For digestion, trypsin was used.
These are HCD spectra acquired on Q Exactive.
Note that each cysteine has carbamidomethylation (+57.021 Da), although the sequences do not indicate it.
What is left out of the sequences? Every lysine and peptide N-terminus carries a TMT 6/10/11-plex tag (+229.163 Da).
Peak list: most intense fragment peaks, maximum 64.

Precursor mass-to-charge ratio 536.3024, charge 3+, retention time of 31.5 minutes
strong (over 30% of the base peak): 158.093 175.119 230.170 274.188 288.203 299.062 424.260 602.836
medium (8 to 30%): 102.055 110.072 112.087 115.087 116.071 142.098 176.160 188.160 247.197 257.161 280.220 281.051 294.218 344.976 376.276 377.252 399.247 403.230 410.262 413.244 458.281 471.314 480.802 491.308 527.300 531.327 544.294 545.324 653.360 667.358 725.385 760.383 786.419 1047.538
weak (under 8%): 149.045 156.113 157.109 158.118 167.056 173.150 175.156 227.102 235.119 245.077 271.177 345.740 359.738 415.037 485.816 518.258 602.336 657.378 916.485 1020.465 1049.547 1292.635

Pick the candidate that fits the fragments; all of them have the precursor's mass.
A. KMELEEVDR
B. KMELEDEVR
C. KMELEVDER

The answer is B, KMELEDEVR. Count of matched b and y ions: 9 for A, 13 for B and 9 for C.

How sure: near certain
Annotation: 175.119 is y1, 274.188 is y2, 602.836 is b6²⁺, 230.170 is whole tag, 424.260 is b3²⁺, 158.093 is y1-NH3, 403.230 is y3, 667.358 is b7²⁺, 545.324 is b5²⁺, 112.087 is R-NH3 immonium, 257.161 is y2-NH3, 480.802 is b4²⁺, 102.055 is E immonium, 294.218 is b1²⁺, 760.383 is y6, 518.258 is y4, 359.738 is b2²⁺, 245.077 is int(ED), 1020.465 is y8, 157.109 is y1-H2O